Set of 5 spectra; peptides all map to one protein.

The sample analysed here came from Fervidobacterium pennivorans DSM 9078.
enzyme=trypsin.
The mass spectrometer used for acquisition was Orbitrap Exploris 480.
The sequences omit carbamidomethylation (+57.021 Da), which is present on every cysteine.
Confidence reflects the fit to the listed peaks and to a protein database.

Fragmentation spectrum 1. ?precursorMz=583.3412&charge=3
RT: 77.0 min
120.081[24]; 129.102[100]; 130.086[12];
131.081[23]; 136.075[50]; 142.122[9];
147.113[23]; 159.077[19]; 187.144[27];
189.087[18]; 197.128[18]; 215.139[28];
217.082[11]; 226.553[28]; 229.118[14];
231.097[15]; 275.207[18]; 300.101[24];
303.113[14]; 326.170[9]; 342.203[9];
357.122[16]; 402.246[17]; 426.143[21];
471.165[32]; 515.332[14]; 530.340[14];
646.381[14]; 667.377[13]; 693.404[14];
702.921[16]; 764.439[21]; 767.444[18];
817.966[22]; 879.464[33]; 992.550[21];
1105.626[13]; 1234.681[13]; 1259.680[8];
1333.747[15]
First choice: ITELFDFRPGAIIKK
Estimated probability: 0.99
Close rivals: none
Explained peaks:
- imm(F), 120.08
- y1-H2O, 129.10
- y1-NH3, 130.09
- y1, 147.11
- a2, 187.14
- b2-H2O, 197.13
- b2, 215.14
- y2, 275.21
- b3-H2O, 326.17
- y9++, 515.33
- y11++, 646.38
- y12++, 702.92
- y13++, 767.44
- y14++, 817.97

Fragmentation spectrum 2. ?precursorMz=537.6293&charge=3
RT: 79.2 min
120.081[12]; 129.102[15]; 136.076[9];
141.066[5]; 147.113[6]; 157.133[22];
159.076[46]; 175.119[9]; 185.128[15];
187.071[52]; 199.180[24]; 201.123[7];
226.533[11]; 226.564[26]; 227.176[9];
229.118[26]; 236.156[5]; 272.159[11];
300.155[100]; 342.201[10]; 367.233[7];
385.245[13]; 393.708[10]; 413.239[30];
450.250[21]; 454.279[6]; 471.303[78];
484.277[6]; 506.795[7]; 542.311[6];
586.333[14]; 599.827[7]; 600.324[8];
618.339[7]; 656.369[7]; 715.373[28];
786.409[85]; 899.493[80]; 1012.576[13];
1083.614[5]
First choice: DAILDAIIAEDPKAR
Estimated probability: 0.99
Close rivals: none
Explained peaks:
- internal-AI-CO, 157.13
- a2, 159.08
- y1, 175.12
- internal-AI, 185.13
- b2, 187.07
- internal-IL-CO, 199.18
- internal-LD-CO, 201.12
- internal-IL, 227.18
- internal-LD, 229.12
- y4++, 236.16
- a3, 272.16
- b3, 300.16
- internal-ILD, 342.20
- a4, 385.25
- y7++, 393.71
- b4, 413.24
- y8++, 450.25
- y4-NH3, 454.28
- y4, 471.30
- y9++, 506.80
- y10++, 542.31
- y5, 586.33
- y11++, 599.83
- y11++ isotope, 600.32
- y12++, 656.37
- y6, 715.37
- y7, 786.41
- y8, 899.49
- y9, 1012.58
- y10, 1083.61

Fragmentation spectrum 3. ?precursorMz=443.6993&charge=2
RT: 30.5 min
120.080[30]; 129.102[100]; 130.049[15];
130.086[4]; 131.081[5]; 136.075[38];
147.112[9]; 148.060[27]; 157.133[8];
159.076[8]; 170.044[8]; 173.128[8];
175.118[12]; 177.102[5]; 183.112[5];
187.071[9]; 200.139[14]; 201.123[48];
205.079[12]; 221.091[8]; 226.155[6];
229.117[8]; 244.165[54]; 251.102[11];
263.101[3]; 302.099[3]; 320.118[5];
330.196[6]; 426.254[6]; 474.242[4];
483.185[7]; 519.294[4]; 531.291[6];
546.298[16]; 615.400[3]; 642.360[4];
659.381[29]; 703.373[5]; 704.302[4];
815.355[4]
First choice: AKYGFDGE
Estimated probability: 0.98
Close rivals: none
Explained peaks:
- imm(F), 120.08
- y1-H2O, 130.05
- imm(Y), 136.08
- y1, 148.06
- b2-NH3, 183.11
- y2-H2O, 187.07
- b2, 200.14
- y2, 205.08
- y3-H2O, 302.10
- internal-YGFD, 483.19
- y7, 815.36

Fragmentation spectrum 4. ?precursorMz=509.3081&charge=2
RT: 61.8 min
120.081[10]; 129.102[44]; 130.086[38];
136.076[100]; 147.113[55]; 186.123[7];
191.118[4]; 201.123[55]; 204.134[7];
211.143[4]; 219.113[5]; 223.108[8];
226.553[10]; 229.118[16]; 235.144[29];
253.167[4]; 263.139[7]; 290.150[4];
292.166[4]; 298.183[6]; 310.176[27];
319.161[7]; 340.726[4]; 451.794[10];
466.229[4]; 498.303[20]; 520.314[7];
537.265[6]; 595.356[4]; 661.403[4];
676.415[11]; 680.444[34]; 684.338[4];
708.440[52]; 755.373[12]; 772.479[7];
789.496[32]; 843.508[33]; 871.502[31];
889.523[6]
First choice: DLLRPIYK
Estimated probability: 0.99
Close rivals: none
Explained peaks:
- y1-H2O, 129.10
- y1-NH3, 130.09
- imm(Y), 136.08
- y1, 147.11
- a2, 201.12
- internal-PI, 211.14
- b2, 229.12
- y2-H2O, 292.17
- b5++, 298.18
- y2, 310.18
- y7++, 451.79
- b4, 498.30
- y4, 520.31
- b5, 595.36
- y5, 676.42
- a6, 680.44
- b6, 708.44
- y6, 789.50
- a7, 843.51
- b7, 871.50

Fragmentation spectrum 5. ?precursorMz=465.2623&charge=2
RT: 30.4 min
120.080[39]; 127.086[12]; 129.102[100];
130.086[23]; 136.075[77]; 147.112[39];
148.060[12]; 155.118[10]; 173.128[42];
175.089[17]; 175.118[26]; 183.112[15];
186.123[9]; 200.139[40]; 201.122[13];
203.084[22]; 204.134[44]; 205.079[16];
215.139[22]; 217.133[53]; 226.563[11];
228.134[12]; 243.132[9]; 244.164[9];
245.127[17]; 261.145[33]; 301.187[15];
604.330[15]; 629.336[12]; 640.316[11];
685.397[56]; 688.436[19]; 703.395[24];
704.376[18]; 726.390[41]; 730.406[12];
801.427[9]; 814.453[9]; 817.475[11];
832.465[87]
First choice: PFLRPDGK
Estimated probability: 0.98
Close rivals: none
Explained peaks:
- imm(F), 120.08
- y1-H2O, 129.10
- y1-NH3, 130.09
- y1, 147.11
- y2-H2O, 186.12
- y2, 204.13
- a2, 217.13
- b2, 245.13
- y6, 685.40
- b6, 726.39
- y7-H2O, 814.45
- y7, 832.47

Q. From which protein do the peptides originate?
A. S-adenosylmethionine synthase (metK, H9UAG0).

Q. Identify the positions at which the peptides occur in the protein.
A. DAILDAIIAEDPKAR (24-38), AKYGFDGE (80-87), PFLRPDGK (169-176), ITELFDFRPGAIIKK (341-355), DLLRPIYK (357-364).

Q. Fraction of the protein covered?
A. 54 of 396 amino acid residues (14%).